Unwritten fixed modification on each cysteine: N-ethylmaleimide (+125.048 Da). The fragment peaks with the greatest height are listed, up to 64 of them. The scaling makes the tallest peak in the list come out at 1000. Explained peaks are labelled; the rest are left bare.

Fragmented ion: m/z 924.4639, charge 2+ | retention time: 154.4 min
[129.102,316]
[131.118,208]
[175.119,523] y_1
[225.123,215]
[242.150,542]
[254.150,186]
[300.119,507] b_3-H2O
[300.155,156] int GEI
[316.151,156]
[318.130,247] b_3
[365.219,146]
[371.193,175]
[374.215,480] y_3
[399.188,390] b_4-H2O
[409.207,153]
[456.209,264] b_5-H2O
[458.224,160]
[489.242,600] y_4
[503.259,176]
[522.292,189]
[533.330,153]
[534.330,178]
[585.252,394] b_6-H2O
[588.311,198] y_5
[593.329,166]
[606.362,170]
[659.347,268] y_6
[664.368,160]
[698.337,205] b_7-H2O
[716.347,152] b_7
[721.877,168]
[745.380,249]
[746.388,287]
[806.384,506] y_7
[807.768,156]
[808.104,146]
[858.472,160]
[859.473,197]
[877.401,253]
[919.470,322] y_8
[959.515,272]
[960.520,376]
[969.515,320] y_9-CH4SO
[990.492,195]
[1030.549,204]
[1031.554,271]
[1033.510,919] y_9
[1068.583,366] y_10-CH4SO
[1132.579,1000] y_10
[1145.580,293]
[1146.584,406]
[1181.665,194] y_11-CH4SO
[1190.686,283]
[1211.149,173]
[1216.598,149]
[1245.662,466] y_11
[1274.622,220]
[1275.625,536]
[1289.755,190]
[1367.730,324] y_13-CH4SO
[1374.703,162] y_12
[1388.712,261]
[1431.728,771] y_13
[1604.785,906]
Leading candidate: ESTVGEIVNLM[+15.9949]AVDAQR 99%
PTMs: oxidation on M11 | Elemental formula: C76H130N22O29S | Calculated mass: 1846.9095 Da | Precursor mass error: +2.0 ppm | Bond coverage: 13 of 16 | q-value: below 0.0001 | Precursor neutral mass: 1846.913 Da | Order taken from the database: E1-T3, A15-Q16
Likely co-fragmented peptide: IQSELEDATIELEAQR, 2+, precursor 922.96. Ions: 242.150 is b_2; 458.224 is b_4; 503.259 is y_4; 745.380 is y_6; 858.472 is y_7; 959.515 is y_8; 1030.549 is y_9; 1145.580 is y_10; 1274.622 is y_11

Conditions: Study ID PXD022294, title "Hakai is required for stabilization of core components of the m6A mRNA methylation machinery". The sample was sourced from Drosophila melanogaster. Recorded for this sample: strain: S2R+; material: cells; genotype: control knockdown (lacZ dsRNA). Protease used: trypsin. Instrument: Q Exactive Plus, HCD.